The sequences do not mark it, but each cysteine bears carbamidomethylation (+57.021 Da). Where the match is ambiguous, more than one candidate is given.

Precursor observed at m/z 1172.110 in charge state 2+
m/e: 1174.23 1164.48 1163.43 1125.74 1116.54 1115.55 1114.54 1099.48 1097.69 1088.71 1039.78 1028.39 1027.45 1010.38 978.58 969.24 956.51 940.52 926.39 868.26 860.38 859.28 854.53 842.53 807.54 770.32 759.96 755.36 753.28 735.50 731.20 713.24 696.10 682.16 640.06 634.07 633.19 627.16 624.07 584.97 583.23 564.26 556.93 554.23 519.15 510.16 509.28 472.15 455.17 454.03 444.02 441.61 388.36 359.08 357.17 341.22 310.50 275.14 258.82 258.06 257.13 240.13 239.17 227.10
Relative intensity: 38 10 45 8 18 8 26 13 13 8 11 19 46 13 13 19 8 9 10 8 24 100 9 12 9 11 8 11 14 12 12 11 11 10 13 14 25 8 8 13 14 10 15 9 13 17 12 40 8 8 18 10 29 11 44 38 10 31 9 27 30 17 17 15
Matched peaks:
275.14: y2
519.15: y4
633.19: y5
859.28: y7
1027.45: y9
1114.54: y10
357.17: b3
583.23: b5
753.28: b7
1116.54: b10
978.58: b18^2
257.13: y2-H2O
1099.48: b10-NH3
1163.43: parent-H2O^2
634.07: y5+i
860.38: y7+i
1028.39: y9+i
Candidate sequences:
#1 ISRPEVAESFLSPAPENMLQK [confident, 99%]
PTMs: none | Cleavages seen: 11 of 20 | Protein match: Polyketide biosynthesis protein PksE (pksE, O34787) | Position in protein: 451-471 | Organism: Bacillus subtilis | Neutral mass: 2342.205 Da

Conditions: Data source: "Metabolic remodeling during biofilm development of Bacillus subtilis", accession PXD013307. Species of origin: Bacillus subtilis subsp. subtilis NCIB 3610 = ATCC 6051 = DSM 10. The sample: strain: NCIB 3610; material: pellicle biofilm cells; time: 28 h. Cleaved with trypsin. Precursor fragmentation: HCD. Low-resolution MS/MS; allow 0.5 m/z on fragment masses.